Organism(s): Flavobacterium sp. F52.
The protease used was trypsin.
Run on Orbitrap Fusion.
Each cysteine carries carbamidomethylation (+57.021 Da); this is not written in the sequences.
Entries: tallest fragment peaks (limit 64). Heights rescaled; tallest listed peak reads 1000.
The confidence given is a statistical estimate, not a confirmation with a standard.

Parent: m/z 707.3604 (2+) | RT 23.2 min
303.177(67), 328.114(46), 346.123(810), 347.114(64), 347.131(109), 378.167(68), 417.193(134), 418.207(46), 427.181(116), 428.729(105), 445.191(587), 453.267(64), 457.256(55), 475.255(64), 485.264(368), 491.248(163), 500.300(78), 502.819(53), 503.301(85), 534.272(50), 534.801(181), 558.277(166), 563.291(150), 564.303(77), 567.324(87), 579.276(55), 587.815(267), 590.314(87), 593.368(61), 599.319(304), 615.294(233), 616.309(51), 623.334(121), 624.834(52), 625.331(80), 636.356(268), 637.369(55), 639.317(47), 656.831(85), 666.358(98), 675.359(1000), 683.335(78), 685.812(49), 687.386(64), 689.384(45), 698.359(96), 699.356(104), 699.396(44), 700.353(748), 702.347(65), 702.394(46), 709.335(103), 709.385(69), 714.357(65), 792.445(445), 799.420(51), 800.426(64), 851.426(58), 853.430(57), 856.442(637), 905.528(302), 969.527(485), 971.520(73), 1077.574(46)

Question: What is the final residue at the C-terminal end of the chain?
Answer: R (arginine).

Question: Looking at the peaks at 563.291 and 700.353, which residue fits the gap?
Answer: The gap amounts to 137.062; the matching residue is histidine (H) at residue mass 137.059.

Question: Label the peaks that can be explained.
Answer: y(3)+ (303.177); y(5)+ (563.291); y(6)+ (700.353); y(7)+ (799.420); y(8)+ (856.442); y(8)++ (428.729); y(9)+ (969.527); y(9)++ (485.264); y(10)++ (534.801); y(11)++ (599.319); y(12)++ (656.831); b(3)+ (346.123); b(4)+ (445.191); b(5)+ (558.277); b(6)+ (615.294); b(7)+ (714.357); b(8)+ (851.426); y(6)-CH4SO+ (636.356); y(6)-NH3+ (683.335); y(8)-CH4SO+ (792.445); y(9)-CH4SO+ (905.528); y(9)-CH4SO++ (453.267); y(11)-CH4SO++ (567.324); y(11)-H2O++ (590.314); y(12)-CH4SO++ (624.834); b(3)-H2O+ (328.114); b(4)-H2O+ (427.181); a(4)+ (417.193); precursor-CH4SO++ (675.359); precursor-H2O++ (698.359); y(12)-CH4SO++ iso1 (625.331)

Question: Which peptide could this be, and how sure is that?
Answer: TDEVLGVHM(ox)IGAR
ID confidence: 99%

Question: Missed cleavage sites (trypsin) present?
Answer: Missed sites: 0.

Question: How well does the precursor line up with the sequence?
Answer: The calculated m/z equals 707.3614; accordingly, the error equals -1.4 ppm.

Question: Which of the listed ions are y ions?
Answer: y3, y5, y6, y7, y8, y9, y10, y11 and y12.